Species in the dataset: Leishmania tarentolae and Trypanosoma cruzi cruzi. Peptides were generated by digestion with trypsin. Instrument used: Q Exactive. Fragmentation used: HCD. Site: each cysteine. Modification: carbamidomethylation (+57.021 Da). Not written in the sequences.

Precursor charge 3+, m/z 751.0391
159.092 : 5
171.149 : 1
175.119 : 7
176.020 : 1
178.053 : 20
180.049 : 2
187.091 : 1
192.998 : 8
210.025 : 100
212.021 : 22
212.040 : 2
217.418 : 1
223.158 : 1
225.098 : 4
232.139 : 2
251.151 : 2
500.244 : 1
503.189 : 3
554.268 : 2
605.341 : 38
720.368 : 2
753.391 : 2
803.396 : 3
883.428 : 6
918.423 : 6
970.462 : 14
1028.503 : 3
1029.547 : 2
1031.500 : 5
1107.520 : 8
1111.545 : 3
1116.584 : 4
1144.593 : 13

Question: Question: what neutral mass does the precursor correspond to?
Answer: Subtract 1.00728 from the m/z and multiply the result by 3: 2250.095 Da.

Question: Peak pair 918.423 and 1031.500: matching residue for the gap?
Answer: Observed 113.077, residue mass 113.084, matched to leucine or isoleucine (L/I).

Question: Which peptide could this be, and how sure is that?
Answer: N[Deamidated]GHRVTHDLIHSYDPYIGR
Confidence in the match: 90%

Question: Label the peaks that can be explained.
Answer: 175.119 [y1]; 225.098 [b4-NH3^2]; 232.139 [y2]; 503.189 [internal HSYD]; 554.268 [y9^2]; 605.341 [y5]; 720.368 [y6]; 803.396 [b7]; 883.428 [y7]; 918.423 [b8]; 970.462 [y8]; 1031.500 [b9]; 1107.520 [y9]; 1116.584 [a10]; 1144.593 [b10]

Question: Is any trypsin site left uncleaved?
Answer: 1 skipped, after R4.

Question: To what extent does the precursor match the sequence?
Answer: The m/z should be 751.0383 in theory, so the error is +1.1 ppm.

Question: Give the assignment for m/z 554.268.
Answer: Ion: y9^2. m/z: 554.268. Corresponds to the last 9 residues (HSYDPYIGR), charge 2+.